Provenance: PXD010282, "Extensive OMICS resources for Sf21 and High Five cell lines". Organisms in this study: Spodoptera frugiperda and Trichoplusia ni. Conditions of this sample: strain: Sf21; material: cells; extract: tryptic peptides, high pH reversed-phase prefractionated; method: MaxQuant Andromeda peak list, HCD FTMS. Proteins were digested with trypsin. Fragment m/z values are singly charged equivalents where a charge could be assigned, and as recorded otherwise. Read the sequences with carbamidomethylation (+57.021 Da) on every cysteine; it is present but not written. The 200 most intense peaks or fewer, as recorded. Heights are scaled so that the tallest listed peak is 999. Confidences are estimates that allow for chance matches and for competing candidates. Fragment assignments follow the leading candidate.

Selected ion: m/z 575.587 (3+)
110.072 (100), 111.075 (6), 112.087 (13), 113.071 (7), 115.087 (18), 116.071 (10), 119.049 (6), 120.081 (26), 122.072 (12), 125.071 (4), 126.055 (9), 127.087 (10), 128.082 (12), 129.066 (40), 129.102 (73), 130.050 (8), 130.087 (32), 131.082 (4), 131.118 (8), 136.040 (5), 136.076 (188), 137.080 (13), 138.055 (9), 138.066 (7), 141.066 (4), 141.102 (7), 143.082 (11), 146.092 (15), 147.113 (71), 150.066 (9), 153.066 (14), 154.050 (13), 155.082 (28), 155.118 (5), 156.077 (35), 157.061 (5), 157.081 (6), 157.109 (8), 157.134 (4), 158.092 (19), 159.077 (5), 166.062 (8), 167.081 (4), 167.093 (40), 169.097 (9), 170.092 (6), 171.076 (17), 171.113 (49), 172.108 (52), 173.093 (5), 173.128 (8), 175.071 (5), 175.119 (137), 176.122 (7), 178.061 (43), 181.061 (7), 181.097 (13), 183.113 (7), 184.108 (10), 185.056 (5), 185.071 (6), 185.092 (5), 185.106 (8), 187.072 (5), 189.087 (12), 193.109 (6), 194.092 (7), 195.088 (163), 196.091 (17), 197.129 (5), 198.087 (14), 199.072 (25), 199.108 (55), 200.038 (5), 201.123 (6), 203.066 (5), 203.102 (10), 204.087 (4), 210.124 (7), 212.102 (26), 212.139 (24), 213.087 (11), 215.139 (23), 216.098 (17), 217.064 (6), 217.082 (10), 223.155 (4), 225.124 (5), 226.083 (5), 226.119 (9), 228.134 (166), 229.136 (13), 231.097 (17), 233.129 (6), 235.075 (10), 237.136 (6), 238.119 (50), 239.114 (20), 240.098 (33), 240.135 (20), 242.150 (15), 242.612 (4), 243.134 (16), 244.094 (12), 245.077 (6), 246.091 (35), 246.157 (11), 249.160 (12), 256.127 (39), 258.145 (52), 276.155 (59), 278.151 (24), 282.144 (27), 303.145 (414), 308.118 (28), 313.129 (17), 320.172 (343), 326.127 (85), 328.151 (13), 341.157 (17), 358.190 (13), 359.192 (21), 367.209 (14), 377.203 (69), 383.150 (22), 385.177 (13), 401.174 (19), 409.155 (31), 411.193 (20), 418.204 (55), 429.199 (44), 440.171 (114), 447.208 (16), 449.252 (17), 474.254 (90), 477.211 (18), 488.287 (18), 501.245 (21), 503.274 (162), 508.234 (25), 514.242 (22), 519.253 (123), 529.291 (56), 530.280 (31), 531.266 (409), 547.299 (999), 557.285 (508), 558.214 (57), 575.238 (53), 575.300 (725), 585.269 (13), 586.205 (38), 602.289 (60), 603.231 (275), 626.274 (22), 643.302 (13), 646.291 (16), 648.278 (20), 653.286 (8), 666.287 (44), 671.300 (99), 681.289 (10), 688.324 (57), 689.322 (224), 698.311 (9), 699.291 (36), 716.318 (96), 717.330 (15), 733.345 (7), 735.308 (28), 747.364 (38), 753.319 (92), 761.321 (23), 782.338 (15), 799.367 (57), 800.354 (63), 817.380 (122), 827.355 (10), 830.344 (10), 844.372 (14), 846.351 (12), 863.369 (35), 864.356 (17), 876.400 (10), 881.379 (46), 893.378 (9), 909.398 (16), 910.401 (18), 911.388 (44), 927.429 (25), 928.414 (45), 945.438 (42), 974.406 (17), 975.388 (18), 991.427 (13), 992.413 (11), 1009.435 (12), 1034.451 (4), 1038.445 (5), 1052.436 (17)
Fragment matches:
  110.072 imm. H
  111.075 imm. H isotope
  112.087 imm. R-NH3
  136.076 imm. Y
  137.080 imm. Y isotope
  157.109 y1-H2O
  158.092 y1-NH3
  167.093 a2
  175.119 y1
  176.122 y1 isotope
  195.088 b2
  196.091 b2 isotope
  308.118 b3-H2O
  326.127 b3
  383.150 int(HMN)
  401.174 y3-NH3
  409.155 int(MNY)
  418.204 y3
  440.171 b4
  501.245 y4-H2O
  519.253 y4
  575.238 a5
  586.205 b5-NH3
  602.289 y5-CH4SO
  603.231 b5
  643.302 y10^2+
  648.278 y5-H2O
  666.287 y5
  688.324 a6
  689.322 y6-CH4SO
  698.311 b6-H2O
  699.291 b6-NH3
  716.318 b6
  735.308 y6-H2O
  753.319 y6
  817.380 y7-CH4SO
  827.355 b7-NH3
  844.372 b7
  863.369 y7-H2O
  864.356 y7-NH3
  881.379 y7
  945.438 y8-CH4SO
  991.427 y8-H2O
  992.413 y8-NH3
  1009.435 y8
Candidate: GHMNYLQQSM(ox)TNER
Certainty: 99%
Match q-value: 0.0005 | Order not fixed by the main ion series: G1-H2, N12-E13